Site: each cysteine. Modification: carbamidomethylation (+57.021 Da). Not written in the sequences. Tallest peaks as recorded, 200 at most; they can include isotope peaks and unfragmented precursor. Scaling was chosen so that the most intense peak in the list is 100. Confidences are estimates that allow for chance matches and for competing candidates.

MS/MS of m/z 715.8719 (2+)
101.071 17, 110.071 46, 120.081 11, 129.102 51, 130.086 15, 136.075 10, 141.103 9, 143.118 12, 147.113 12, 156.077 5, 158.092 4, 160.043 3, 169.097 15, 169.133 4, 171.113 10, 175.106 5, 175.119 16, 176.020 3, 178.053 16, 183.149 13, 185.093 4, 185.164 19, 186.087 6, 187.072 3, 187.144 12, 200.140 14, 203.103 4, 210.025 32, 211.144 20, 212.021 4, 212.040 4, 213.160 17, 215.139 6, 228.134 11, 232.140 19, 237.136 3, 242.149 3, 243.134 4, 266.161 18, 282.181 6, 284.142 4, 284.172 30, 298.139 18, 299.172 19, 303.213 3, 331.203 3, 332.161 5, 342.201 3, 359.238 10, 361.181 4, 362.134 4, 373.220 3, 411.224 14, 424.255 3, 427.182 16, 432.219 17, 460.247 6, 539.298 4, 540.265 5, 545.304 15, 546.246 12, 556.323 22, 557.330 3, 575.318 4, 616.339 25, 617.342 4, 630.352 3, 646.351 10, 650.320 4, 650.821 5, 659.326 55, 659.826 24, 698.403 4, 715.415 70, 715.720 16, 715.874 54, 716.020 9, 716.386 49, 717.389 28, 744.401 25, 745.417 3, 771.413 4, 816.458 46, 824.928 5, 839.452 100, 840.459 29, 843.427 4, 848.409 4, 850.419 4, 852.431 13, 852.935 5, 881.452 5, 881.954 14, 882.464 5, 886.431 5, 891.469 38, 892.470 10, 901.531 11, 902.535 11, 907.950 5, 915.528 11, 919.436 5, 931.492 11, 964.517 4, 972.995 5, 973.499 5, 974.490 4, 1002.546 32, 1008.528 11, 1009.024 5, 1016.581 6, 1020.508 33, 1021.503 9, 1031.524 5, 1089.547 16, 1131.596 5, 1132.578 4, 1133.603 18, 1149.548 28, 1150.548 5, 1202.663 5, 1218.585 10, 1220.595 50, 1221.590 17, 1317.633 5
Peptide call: LPAEEFQALAEGR - 90%
Modifications: none
Molecular formula: C63H99N17O21
Calculated monoisotopic mass: 1429.7201 Da
Precursor mass error: +6.4 ppm
Explained intensity: 31%
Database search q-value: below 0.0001
Taxon: Pseudomonas aeruginosa
Annotation: 659.326 = y_12^2, 1220.595 = y_11, 891.469 = y_8, 1020.508 = y_9, 1149.548 = y_10, 744.401 = y_7, 616.339 = y_6, 659.826 = y_12^2 isotope, 211.144 = b_2, 232.140 = y_2, 298.139 = PAE internal, 432.219 = y_4, 1221.590 = y_11 isotope, 101.071 = Imm-Q, 175.119 = y_1, 427.182 = PAEE internal, 545.304 = y_5, 411.224 = b_4, 183.149 = a_2, 120.081 = Imm-F, 892.470 = y_8 isotope, 1021.503 = y_9 isotope, 282.181 = b_3, 1317.633 = y_12, 886.431 = b_8, 650.821 = y_12-H2O^2 isotope, 1150.548 = y_10 isotope, 540.265 = b_5, 617.342 = y_6 isotope, 650.320 = y_12-H2O^2, 361.181 = y_3, 158.092 = y_1-NH3
Apparently also in the isolation window: GLQMSVVAATDAIR, 2+, precursor 716.39. Ions: 171.113 = b_2, 299.172 = b_3, 359.238 = y_3, 575.318 = y_5, 646.351 = y_6, 717.389 = y_7, 816.458 = y_8, 915.528 = y_9, 1133.603 = y_11

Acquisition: Organism: Pseudomonas aeruginosa PAO1. The study asks how Pseudomonas aeruginosa changes its proteome when it senses siderophores made by other microbes (xenosiderophores). PAO1 was grown under iron starvation with or without different xenosiderophores, and cell lysates were analysed by shotgun proteomics in biological triplicates. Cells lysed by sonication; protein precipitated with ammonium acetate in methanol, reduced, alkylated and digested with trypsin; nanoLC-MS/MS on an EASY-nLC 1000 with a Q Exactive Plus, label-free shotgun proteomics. Sample details: strain: PAO1; material: cell lysate; medium: iron-starvation medium. enzyme=trypsin.